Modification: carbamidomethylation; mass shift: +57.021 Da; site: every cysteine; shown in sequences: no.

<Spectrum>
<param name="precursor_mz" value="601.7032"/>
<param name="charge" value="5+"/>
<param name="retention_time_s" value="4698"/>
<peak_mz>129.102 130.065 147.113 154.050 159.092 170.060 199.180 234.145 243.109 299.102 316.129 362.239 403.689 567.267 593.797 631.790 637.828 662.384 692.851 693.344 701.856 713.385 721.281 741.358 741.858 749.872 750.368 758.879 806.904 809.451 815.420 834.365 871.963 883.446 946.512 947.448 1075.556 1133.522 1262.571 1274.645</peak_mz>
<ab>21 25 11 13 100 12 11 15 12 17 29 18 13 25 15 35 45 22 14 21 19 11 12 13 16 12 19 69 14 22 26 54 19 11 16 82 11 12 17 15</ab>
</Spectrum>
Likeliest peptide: SM(ox)GGKEDLIWELLNQAQEHFGKDKSK (prob. 0.99)
Modified residues: oxidation on M2 | Molecular formula: C131H206N36O43S | Precursor error: +1.2 ppm | Bonds covered: 16 of 25 | Measured neutral mass: 3003.480 Da | Residues the ladder does not order: S1-D7, A16-Q17, G21-D23
Peak labels:
y1-H2O: 129.102
y1: 147.113
immonium W: 159.092
y2: 234.145
NQ internal: 243.109
WE internal: 316.129
y3: 362.239
b10++: 567.267
y10-NH3++: 593.797
b11++: 631.790
y11++: 637.828
y6: 662.384
y12-H2O++: 692.851
y12-NH3++: 693.344
y12++: 701.856
b7: 721.281
y13-H2O++: 749.872
y13-NH3++: 750.368
y13++: 758.879
y14-NH3++: 806.904
y7: 809.451
y14++: 815.420
b8: 834.365
y15++: 871.963
b9-CH4SO: 883.446
y8: 946.512
b9: 947.448
y9: 1075.556
b10: 1133.522
b11: 1262.571
y11: 1274.645

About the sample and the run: The origin of the sample is Homo sapiens. Sample conditions: clinical group: histologically normal; time: fetal; material: gut; extract: basic reversed-phase peptide fractionation; method: basic reversed-phase fractionation, LTQ Orbitrap Elite; fraction: 02. The enzyme used for digestion was trypsin. Method used for fragmentation: HCD.